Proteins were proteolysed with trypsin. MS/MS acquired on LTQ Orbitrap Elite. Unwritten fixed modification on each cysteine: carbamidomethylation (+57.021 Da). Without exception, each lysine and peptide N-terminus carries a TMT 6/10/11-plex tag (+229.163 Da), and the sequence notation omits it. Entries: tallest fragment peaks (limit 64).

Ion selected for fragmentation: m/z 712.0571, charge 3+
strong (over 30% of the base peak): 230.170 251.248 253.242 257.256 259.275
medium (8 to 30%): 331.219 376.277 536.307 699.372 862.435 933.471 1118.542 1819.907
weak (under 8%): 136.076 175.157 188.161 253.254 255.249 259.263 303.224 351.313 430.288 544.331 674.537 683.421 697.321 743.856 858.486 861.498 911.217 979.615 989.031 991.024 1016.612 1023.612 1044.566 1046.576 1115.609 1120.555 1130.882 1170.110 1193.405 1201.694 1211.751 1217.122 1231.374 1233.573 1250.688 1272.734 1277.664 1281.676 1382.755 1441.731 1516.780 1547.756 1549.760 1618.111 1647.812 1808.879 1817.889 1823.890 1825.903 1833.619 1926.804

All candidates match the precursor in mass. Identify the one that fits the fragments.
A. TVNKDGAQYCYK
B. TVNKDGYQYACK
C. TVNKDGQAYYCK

C, namely TVNKDGQAYYCK.

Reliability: high, 99%
Fragment assignments: y(1)+ (376.277); y(2)+ (536.307); y(3)+ (699.372); y(4)+ (862.435); y(5)+ (933.471); y(7)+ (1118.542); y(8)+ (1233.573); b(1)+ (331.219); b(2)+ (430.288); b(3)+ (544.331); b(5)+ (1016.612); b(7)+ (1201.694); b(8)+ (1272.734); a(1)+ (303.224); imm. Y (136.076); tag ion (230.170)